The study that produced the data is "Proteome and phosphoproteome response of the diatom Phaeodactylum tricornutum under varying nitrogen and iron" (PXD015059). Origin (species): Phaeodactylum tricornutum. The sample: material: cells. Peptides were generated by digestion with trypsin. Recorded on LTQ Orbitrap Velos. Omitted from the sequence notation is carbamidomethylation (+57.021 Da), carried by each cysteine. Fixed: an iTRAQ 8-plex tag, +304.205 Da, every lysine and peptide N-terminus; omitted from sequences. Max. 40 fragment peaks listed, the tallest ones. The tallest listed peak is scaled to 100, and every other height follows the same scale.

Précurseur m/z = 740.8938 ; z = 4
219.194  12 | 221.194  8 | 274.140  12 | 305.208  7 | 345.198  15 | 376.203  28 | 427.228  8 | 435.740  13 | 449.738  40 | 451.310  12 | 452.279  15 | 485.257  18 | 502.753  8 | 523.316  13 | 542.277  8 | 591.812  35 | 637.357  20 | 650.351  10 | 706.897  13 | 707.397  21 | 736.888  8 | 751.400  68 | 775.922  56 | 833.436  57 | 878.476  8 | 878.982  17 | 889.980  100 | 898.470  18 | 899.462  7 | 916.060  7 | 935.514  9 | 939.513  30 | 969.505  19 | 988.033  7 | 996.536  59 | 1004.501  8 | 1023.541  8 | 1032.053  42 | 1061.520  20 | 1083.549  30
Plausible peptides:
#1 FANNFANVLDGKGPQESTLSSR 0.99
Mods: only the fixed ones | Elemental formula: C115[13C]14H206N36[15N]2O41 | Intensity explained: 65% | Species: Phaeodactylum tricornutum | Measured neutral mass: 2959.546 Da | Order not shown by the fragments: G11-K12, P14-E16, S17-R22
Assigned peaks:
y6: 650.35
y9 +PQE: 1004.50
y9²⁺: 502.75
y10 +G: 1061.52
y12²⁺ +GK: 775.92
y13²⁺ +D: 833.44
y14²⁺ +L: 889.98
y15²⁺ +V: 939.51
y16²⁺ +N: 996.54
y17²⁺ +A: 1032.05
b1 +F: 452.28
b2 +A: 523.32
b3 +N: 637.36
b4 +N: 751.40
b5 +F: 898.47
b6 +A: 969.51
b7 +N: 1083.55
y17-NH3²⁺: 1023.54